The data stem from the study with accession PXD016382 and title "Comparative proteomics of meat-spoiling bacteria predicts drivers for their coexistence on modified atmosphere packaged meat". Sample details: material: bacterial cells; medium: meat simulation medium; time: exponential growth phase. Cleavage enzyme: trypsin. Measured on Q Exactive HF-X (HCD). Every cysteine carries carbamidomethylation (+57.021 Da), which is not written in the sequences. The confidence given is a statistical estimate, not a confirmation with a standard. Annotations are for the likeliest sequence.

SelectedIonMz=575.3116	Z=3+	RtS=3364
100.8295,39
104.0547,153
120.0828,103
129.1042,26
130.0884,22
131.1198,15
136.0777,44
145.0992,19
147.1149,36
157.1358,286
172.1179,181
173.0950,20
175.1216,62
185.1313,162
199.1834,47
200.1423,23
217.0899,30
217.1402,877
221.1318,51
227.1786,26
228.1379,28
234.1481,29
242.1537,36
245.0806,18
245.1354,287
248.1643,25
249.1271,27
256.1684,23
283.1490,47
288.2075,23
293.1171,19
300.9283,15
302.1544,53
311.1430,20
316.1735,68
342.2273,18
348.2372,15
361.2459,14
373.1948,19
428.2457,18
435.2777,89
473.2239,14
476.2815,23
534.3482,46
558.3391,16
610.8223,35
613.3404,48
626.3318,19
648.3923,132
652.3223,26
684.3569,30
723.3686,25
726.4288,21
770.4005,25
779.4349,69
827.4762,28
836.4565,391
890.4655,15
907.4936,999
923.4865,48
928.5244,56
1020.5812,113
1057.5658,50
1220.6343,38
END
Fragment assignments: 147.11: y1 +K, 248.16: y2 +T, 361.25: y3 +L, 476.28: y4 +D, 613.34: y5 +H, 726.43: y6 +I, 827.48: y7 +T, 928.52: y8 +T, 1057.57: y9 +E, 1220.63: y10 +Y, 610.82: y10++, 684.36: y11++ +F, 770.40: y13++ +AT, 185.13: b2 +AL, 256.17: b3 +A, 129.10: y1-H2O, 130.09: y1-NH3, 157.14: a2, 120.08: imm F, 136.08: imm Y
First choice: ALATFYETTIHDLTK - 0.99
Modified residues: none | Molecular formula: C79H122N18O25 | Share of listed intensity explained: 20% | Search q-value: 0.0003 | Protein match: HTH-type transcriptional regulator Xre (BTBSAS_50015, A0A1D2KM75) | Organism: Brochothrix thermosphacta | Residues whose order the peaks leave open: A1-L2